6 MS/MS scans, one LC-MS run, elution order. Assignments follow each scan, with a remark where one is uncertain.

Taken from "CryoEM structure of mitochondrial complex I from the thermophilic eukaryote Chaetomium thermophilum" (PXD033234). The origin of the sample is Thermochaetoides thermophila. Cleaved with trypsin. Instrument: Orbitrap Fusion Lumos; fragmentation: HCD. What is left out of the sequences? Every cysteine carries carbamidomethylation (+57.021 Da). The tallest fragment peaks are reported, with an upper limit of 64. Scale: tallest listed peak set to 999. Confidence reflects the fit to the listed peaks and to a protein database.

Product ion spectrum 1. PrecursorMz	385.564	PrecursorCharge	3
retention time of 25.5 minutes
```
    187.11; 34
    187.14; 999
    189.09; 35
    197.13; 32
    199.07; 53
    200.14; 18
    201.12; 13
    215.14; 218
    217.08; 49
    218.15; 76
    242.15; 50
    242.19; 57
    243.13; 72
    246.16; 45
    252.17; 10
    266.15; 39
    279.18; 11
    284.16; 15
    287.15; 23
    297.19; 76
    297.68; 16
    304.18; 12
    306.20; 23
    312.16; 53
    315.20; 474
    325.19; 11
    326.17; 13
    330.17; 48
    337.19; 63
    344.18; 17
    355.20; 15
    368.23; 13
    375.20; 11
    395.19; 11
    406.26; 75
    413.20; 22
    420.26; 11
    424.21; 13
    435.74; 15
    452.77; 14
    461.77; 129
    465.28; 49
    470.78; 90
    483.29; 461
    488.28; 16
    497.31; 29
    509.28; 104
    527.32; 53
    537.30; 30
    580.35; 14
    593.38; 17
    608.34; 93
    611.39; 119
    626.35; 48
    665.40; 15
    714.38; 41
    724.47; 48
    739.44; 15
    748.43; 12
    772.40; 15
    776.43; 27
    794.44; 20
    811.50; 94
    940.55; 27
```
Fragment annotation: 187.14 = a2, 315.20 = y3, 483.29 = y5, 215.14 = b2, 461.77 = y9-H2O^2+, 611.39 = y6, 811.50 = y8, 470.78 = y9^2+, 218.15 = y2, 297.19 = y3-H2O, 406.26 = y8^2+, 243.13 = int(LE), 337.19 = int(PAPA), 242.19 = int(LK), 199.07 = int(ES-H2O), 312.16 = int(LES-H2O), 527.32 = y10^2+, 242.15 = y5^2+, 217.08 = int(ES), 724.47 = y7, 330.17 = int(LES), 266.15 = int(PAP), 189.09 = int(ES-CO), 197.13 = b2-H2O, 940.55 = y9, 306.20 = y6^2+, 413.20 = b4-H2O, 200.14 = y2-H2O, 344.18 = b3, 297.68 = y6-NH3^2+, 368.23 = y4-H2O, 201.12 = y2-NH3, 326.17 = b3-H2O
Possible sequences:
1. TLESLKPAPAK - 99%
Explained intensity: 82%; Cleavages seen: 8 of 10; From protein: Meiotic expression up-regulated protein 6 PH domain-containing protein (CTHT_0073550, G0SHV9); Observed mass: 1153.670 Da

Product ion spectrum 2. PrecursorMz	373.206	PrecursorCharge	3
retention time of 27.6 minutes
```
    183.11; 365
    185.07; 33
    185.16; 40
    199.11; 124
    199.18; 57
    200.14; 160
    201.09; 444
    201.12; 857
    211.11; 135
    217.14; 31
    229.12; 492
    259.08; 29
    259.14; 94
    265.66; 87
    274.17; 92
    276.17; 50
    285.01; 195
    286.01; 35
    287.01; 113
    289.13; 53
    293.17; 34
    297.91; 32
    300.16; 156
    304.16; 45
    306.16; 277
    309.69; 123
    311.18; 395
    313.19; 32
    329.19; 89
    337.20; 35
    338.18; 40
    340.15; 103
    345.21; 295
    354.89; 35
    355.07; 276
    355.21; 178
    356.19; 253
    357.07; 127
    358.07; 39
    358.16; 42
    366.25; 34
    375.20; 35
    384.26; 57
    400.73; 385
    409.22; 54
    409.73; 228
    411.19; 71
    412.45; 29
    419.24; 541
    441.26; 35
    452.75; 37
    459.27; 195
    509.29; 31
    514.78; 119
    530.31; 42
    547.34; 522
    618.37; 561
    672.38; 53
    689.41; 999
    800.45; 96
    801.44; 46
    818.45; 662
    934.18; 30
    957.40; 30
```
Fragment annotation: 689.41 = y6, 201.12 = int(EV-CO), 818.45 = y7, 618.37 = y5, 419.24 = y3, 547.34 = y4, 229.12 = int(EV), 201.09 = b2, 400.73 = y7-H2O^2+, 345.21 = y6^2+, 306.16 = y2, 409.73 = y7^2+, 459.27 = y8^2+, 200.14 = int(AK), 300.16 = b3, 211.11 = int(EV-H2O), 309.69 = y5^2+, 514.78 = y9-H2O^2+, 340.15 = int(EVE-H2O), 800.45 = y7-H2O, 274.17 = y4^2+, 265.66 = y4-NH3^2+, 411.19 = b4-H2O, 384.26 = int(AAKL), 672.38 = y6-NH3, 289.13 = y2-NH3, 358.16 = int(EVE), 530.31 = y4-NH3
Possible sequences:
1. AEVEAAKLMR - 99%
Explained intensity: 71%; Cleavages seen: 7 of 9; From protein: Prohibitin-like protein (CTHT_0006590, G0RYG3); Observed mass: 1116.596 Da

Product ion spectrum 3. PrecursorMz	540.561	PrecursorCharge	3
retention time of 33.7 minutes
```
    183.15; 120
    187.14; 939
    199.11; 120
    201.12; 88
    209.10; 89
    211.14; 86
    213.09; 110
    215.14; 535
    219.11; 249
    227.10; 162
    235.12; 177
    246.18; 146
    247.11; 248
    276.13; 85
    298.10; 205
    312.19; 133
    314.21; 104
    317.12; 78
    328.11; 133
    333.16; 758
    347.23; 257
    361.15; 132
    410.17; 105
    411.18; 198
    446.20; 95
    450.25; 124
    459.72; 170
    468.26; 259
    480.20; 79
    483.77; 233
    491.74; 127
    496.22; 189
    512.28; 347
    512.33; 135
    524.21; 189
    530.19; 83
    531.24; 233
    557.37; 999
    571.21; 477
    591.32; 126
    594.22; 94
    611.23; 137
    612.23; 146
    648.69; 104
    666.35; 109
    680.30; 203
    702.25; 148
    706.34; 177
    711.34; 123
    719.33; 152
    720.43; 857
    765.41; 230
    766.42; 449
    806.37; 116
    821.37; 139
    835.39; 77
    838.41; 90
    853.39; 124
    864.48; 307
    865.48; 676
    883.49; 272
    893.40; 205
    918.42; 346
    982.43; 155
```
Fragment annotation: 571.21 = b4, 918.42 = y8, 298.10 = b2, 411.18 = b3, 706.34 = y6, 459.72 = y8^2+, 702.25 = b5, 821.37 = y7, 591.32 = y5
Possible sequences:
1. CHICMPDDMAIEK - 90%
Explained intensity: 14%; Cleavages seen: 7 of 12; From protein: Cysteine synthase 2 (CTHT_0060870, G0SF56); Observed mass: 1618.661 Da
Another precursor seems to contribute: TLVVQYEVK, charge 2, m/z 539.81; its peaks: 215.14 = b2, 246.18 = y2, 314.21 = b3, 666.35 = y5, 765.41 = y6, 864.48 = y7

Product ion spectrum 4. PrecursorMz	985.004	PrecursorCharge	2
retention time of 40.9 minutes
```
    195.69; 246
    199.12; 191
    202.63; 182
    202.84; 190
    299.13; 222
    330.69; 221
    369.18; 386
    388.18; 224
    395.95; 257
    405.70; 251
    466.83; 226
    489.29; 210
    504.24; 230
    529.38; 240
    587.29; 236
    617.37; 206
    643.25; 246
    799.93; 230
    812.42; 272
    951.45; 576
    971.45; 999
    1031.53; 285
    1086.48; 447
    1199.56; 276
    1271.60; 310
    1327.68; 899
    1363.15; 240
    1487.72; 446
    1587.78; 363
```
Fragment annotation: 971.45 = y10, 1086.48 = y11, 1199.56 = y12, 587.29 = y6, 388.18 = b5, 299.13 = b4-H2O
Possible sequences:
1. SASAAVLVAIDPASEPNGGSR - 90%
Explained intensity: 26%; Cleavages seen: 5 of 20; From protein: Serum paraoxonase/arylesterase-like protein (CTHT_0068650, G0SH45); Observed mass: 1967.993 Da

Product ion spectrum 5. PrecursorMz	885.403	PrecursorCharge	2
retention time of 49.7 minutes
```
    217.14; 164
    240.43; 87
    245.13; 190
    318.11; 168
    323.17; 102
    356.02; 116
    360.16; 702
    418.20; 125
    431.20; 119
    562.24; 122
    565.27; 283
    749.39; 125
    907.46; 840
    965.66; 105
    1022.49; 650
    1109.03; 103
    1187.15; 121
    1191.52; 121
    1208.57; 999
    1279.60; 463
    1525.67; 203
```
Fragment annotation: 1208.57 = y11, 907.46 = y9, 360.16 = b3, 1022.49 = y10, 1279.60 = y12, 565.27 = y5, 1525.67 = y14, 245.13 = b2, 318.11 = int(DMA), 217.14 = a2, 749.39 = y7, 418.20 = y4, 562.24 = b5, 431.20 = int(LDMA)
Possible sequences:
1. MLDMAWDGTAIFGGER - 99%
Explained intensity: 87%; Cleavages seen: 9 of 15; From protein: Redoxin domain-containing protein (CTHT_0017520, G0S2K2); Observed mass: 1768.791 Da

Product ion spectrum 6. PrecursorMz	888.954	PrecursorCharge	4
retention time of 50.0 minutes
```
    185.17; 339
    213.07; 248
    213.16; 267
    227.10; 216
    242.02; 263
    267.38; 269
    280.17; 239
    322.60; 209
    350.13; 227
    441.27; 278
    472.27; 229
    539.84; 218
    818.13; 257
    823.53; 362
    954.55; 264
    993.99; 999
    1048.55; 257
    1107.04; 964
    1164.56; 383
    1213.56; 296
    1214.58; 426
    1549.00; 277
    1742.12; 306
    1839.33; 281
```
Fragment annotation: 993.99 = y18^2+, 1107.04 = y20^2+, 1164.56 = y21^2+, 823.53 = b8, 185.17 = a2, 1213.56 = y11, 441.27 = b4, 213.16 = b2, 227.10 = int(PE)
Possible sequences:
1. IVLDILGVSESVDPEPLSFESLGEGQKQHNMGK - 60%
Observed mass: 3551.787 Da